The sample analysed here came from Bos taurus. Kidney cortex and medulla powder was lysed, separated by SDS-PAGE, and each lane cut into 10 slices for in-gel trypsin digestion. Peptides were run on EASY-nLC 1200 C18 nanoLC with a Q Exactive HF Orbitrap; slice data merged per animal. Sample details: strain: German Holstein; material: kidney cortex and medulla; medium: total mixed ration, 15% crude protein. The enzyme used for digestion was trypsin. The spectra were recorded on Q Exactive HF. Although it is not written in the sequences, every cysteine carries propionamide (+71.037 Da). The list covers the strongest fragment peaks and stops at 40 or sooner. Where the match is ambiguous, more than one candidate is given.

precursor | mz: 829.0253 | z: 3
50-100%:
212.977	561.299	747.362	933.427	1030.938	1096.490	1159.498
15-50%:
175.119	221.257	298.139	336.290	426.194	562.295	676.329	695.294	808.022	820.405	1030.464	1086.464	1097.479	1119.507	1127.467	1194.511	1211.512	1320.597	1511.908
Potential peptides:
1. PAEQSLDM(+15.99)EEKDYGEADGLSER 0.90
Mods: oxidation on M8
Chemical formula: C101H157N27O44S
Theoretical neutral mass: 2484.0598 Da
Backbone bonds with an ion: 10 of 21
Protein: Erythrocyte membrane protein band 4.1 like 1 (EPB41L1, A0A3Q1MGI4)
Residues: 56-77
Order not shown by the fragments: A2-E3, S5-K11, G14-E15, G18-E21
Fragment assignments: [(175.119, "y1"), (298.139, "b3"), (426.194, "b4"), (561.299, "y5"), (676.329, "y6"), (695.294, "b12²⁺"), (747.362, "y7"), (933.427, "y9"), (1096.490, "y10"), (1194.511, "y21²⁺"), (1211.512, "y11")]